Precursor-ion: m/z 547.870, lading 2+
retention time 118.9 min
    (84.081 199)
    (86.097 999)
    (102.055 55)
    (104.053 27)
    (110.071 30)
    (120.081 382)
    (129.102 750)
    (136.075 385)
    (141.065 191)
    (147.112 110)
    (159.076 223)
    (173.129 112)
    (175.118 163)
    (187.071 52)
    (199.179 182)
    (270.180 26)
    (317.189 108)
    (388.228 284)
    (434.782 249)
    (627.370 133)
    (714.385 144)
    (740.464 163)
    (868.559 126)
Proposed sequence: LLKLNPVGLK - 0.90
Mods: none
Elemental formula: C52H95N13O12
Monoisotopic mass: 1093.7223 Da
Explained intensity: 55%
Bonds covered: 3 of 9
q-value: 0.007
From protein: DNA-binding response regulator (colR, Q88PE9)
Location: 148-157
Species: Pseudomonas putida
Neutral mass: 1093.725 Da
Stretches of unproven order: L4-L9
Peak identities: 84.081 imm(K-NH3), 86.097 imm(L/I), 129.102 y1-H2O, 147.112 y1, 199.179 a2, 270.180 int(VGL), 434.782 y8²⁺, 740.464 y7, 868.559 y8

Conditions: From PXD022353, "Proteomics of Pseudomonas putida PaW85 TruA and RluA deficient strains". Sample origin: Pseudomonas putida KT2440. Conditions of this sample: strain: PaW85 (KT2440 isogenic); material: whole cells; genotype: truA deletion; medium: M9 glucose + casamino acids; time: mid-log phase. Digestion protease: trypsin. Measured on LTQ Orbitrap XL.